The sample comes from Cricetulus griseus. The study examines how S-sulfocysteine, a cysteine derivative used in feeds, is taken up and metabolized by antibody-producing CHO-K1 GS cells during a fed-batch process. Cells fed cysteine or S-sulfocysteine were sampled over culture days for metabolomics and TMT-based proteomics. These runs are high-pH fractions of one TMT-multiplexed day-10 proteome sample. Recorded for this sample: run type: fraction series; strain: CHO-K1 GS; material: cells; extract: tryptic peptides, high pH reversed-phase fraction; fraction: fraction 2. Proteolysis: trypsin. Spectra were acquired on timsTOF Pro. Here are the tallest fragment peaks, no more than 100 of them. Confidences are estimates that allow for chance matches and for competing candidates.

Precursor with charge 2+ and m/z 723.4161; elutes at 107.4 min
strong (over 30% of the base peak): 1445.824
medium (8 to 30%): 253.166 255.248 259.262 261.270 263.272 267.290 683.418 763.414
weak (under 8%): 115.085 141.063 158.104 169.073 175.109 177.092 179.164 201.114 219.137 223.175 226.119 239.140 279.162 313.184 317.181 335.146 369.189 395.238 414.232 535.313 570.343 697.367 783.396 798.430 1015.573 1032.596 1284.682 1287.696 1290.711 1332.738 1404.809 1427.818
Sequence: [TMTpro]-TELDLRPQGL (99%)
Organism: Cricetulus griseus; Precursor neutral mass: 1444.818 Da
Fragment annotation: 317.181 [y3], 414.232 [y4], 683.418 [y6], 763.414 [b4], 1015.573 [b6-NH3], 1032.596 [b6], 1445.824 [p]